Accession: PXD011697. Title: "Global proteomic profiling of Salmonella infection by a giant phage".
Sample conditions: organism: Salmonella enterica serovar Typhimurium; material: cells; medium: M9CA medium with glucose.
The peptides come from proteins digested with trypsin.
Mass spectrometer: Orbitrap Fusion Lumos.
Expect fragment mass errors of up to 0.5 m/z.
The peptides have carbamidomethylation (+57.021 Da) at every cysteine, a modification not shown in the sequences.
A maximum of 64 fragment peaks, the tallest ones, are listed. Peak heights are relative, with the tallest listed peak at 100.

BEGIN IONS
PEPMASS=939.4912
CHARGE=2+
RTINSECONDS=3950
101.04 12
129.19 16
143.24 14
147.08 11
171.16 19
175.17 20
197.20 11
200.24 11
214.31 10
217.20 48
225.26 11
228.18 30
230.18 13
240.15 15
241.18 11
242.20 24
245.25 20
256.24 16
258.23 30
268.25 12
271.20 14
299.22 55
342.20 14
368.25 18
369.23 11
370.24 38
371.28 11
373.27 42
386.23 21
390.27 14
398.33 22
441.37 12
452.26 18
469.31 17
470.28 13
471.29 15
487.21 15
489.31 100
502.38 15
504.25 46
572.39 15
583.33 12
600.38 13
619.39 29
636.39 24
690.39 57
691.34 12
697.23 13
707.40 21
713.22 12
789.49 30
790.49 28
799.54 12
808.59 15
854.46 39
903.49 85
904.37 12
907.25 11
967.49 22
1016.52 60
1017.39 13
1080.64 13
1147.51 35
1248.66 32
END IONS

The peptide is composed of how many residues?
The peptide has 19 residues.

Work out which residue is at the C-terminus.
K (lysine).

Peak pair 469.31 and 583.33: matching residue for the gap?
It works out to 114.02, which fits asparagine (N) (residue mass 114.04).

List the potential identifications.
AVAGVANNTLIFAM(+15.99)PGSTK
Confidence: 99%

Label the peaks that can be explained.
129.19 -> y1-H2O, 143.24 -> a2, 147.08 -> y1, 171.16 -> b2, 214.31 -> a3, 230.18 -> y2-H2O, 242.20 -> b3, 271.20 -> a4, 299.22 -> b4, 370.24 -> a5, 398.33 -> b5, 441.37 -> a6, 469.31 -> b6, 471.29 -> y5-H2O, 489.31 -> y5, 583.33 -> b7, 619.39 -> y6-NH3, 636.39 -> y6, 690.39 -> y7-NH3, 691.34 -> y7-NH3 isotope, 707.40 -> y7, 854.46 -> y8, 967.49 -> y9, 1080.64 -> y10

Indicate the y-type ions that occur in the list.
y1, y5, y6, y7, y8, y9 and y10.

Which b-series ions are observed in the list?
b2, b3, b4, b5, b6 and b7.